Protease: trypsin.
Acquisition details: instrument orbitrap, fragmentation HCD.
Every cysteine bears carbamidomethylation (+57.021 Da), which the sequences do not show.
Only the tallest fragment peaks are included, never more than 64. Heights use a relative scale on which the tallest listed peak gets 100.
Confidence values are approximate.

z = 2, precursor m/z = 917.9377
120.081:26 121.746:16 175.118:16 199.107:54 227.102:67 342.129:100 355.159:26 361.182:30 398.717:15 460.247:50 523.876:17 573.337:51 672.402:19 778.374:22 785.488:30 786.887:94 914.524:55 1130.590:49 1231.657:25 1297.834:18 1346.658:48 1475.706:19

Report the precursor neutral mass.
1833.861 Da, obtained as 2 × (m/z − 1.00728).

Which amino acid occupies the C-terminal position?
R = arginine.

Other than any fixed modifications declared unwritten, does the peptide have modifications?
Yes, it carries deamidation on Q9.

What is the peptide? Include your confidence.
  FDPEDTSEQ[Deamidated]LVIVGER [99%]

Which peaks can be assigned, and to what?
mz,ion
175.118,y_1
361.182,y_3
460.247,y_4
573.337,y_5
672.402,y_6
785.488,y_7
914.524,y_8
1130.590,y_10
1231.657,y_11
1346.658,y_12
1475.706,y_13
786.887,y_14^2+
778.374,y_14-NH3^2+
199.107,int(PE-CO)
227.102,int(PE)
342.129,int(DPE)
120.081,imm(F)

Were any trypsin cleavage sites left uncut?
No, none.